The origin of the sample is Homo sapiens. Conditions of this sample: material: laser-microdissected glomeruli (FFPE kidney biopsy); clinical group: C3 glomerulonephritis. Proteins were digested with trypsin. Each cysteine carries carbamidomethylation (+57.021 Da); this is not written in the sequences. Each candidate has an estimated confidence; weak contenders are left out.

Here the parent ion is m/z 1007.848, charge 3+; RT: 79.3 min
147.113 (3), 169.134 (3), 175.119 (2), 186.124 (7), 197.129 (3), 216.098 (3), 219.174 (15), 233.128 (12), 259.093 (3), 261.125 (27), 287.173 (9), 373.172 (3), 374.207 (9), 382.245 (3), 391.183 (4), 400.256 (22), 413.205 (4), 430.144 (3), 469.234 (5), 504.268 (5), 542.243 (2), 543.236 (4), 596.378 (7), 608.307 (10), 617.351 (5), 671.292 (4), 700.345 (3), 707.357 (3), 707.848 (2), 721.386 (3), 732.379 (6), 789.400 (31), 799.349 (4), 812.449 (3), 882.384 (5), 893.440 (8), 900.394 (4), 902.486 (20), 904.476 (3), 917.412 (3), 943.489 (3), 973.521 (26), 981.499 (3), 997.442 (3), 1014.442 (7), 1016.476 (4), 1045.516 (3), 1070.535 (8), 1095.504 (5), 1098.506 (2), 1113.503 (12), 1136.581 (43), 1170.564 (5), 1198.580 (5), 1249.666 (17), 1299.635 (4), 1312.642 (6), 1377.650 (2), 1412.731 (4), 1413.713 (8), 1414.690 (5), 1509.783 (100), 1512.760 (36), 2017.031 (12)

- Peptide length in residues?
  The peptide has 27 residues.

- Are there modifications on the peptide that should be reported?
  No, nothing to report.

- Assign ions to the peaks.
  147.11 y1 +K, 391.18 y3 +ED, 504.27 y4 +L, 617.35 y5 +I, 732.38 y6 +D, 789.40 y7 +G, 902.49 y8 +I, 973.52 y9 +A, 1136.58 y10 +Y, 1249.67 y11 +I, 1412.73 y12 +Y, 1509.78 y13 +P, 287.17 b3 +TGK, 400.26 b4 +I, 596.38 b6 +PV, 812.45 b8 +TD, 1070.54 b10 +EE, 1198.58 b11 +Q, 1299.64 b12 +T, 707.36 b13^2+ +N, 1512.76 b14 +V, 943.49 b17^2+ +PYI, 373.17 y3-H2O, 382.25 b4-H2O, 169.13 internal PV-CO, 186.12 internal GK, 197.13 internal PV, 216.10 internal TN, 233.13 internal PY-CO, 259.09 internal EE, 261.13 internal PY, 374.21 internal PYI, 413.21 internal PVTD, 542.24 internal PVTDE, 608.31 internal PYIYA, 671.29 internal PVTDEE

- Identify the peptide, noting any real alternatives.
  TGKIPVTDEEQTNVPYIYAIGDILEDK, firm, 99%